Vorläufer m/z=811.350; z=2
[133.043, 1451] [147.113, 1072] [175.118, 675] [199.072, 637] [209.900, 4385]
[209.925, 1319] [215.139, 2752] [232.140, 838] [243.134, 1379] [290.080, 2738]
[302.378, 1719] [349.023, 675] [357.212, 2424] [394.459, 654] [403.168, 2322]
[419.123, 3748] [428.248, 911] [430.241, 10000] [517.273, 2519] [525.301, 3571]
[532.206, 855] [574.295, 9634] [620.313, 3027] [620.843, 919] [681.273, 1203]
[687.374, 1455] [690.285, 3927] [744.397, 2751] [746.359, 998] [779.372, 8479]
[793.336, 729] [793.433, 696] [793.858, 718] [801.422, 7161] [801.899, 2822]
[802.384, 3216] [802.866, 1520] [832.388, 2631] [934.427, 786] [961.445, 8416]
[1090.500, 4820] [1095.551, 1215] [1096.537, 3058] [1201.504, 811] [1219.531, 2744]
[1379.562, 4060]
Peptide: LEC[Carbamidomethyl]EEC[Carbamidomethyl]GGLGSPTGR - 0.99
PTMs: carbamidomethylation on C3 and carbamidomethylation on C6
Elemental formula: C63H104N20O26S2
Calculated monoisotopic mass: 1620.6872 Da
Backbone bonds with an ion: 12 of 14
Protein: Proto-oncogene tyrosine-protein kinase receptor Ret (RET, P07949)
Residues: 526-540
Species: Homo sapiens
Order not fixed by the main ion series: L1-E2, P12-T13
Assigned peaks:
[133.043, 1451][immonium C(cam)] [147.113, 1072][?] [175.118, 675][y1] [199.072, 637][?] [209.900, 4385][?]
[209.925, 1319][?] [215.139, 2752][a2] [232.140, 838][y2] [243.134, 1379][b2] [290.080, 2738][int(EC[Carbamidomethyl])]
[302.378, 1719][?] [349.023, 675][?] [357.212, 2424][?] [394.459, 654][?] [403.168, 2322][b3]
[419.123, 3748][int(EC[Carbamidomethyl]E)] [428.248, 911][?] [430.241, 10000][y4] [517.273, 2519][y5] [525.301, 3571][?]
[532.206, 855][b4] [574.295, 9634][y6] [620.313, 3027][?] [620.843, 919][?] [681.273, 1203][y13-H2O^2+]
[687.374, 1455][y7] [690.285, 3927][y13^2+] [744.397, 2751][y8] [746.359, 998][?] [779.372, 8479][?]
[793.336, 729][?] [793.433, 696][?] [793.858, 718][?] [801.422, 7161][y9] [801.899, 2822][?]
[802.384, 3216][?] [802.866, 1520][?] [832.388, 2631][?] [934.427, 786][?] [961.445, 8416][y10]
[1090.500, 4820][y11] [1095.551, 1215][?] [1096.537, 3058][?] [1201.504, 811][?] [1219.531, 2744][y12]
[1379.562, 4060][y13]

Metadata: Source species: Homo sapiens. Recorded for this sample: material: cultured breast cancer cells. Cleavage enzyme: trypsin. Fragmentation: HCD.